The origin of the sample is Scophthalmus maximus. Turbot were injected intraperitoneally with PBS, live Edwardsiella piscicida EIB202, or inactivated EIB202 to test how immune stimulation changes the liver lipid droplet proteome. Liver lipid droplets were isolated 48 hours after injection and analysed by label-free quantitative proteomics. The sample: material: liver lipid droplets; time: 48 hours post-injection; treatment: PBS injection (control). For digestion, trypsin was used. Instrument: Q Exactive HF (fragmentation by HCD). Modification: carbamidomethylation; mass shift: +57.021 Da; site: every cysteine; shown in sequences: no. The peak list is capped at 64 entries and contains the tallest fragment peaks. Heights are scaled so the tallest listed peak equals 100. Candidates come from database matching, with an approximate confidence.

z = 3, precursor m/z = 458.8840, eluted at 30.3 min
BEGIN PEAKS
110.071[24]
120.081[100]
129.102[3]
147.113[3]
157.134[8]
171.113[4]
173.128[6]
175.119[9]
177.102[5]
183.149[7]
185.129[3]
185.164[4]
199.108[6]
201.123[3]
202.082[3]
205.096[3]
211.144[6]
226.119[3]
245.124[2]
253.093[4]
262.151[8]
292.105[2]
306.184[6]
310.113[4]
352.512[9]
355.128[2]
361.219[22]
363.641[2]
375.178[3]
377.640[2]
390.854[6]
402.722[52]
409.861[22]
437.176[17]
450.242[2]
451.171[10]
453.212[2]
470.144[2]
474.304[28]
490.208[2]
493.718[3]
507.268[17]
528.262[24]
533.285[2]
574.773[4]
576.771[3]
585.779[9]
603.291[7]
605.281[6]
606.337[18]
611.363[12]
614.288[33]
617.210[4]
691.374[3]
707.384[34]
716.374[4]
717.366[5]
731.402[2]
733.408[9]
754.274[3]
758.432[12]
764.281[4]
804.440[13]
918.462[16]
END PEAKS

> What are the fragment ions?
175.119 y1, 262.151 y2, 361.219 y3, 474.304 y4, 611.363 y5, 306.184 y5^2+, 758.432 y6, 918.462 y7, 528.262 y8^2+, 352.512 y8^3+, 585.779 y9^2+, 390.854 y9^3+, 614.288 y10^2+, 409.861 y10^3+, 205.096 b2, 617.210 b5, 764.281 b6, 451.171 b7^2+, 245.124 y2-17, 576.771 y9-18^2+, 605.281 y10-18^2+, 177.102 a2, 453.212 precursor-17^3+, 253.093 internal DH, 310.113 internal GDH, 470.144 internal GDHC, 110.071 imm(H), 120.081 imm(F)

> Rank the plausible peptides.
FGDHCFHLVSR
P(correct): 0.99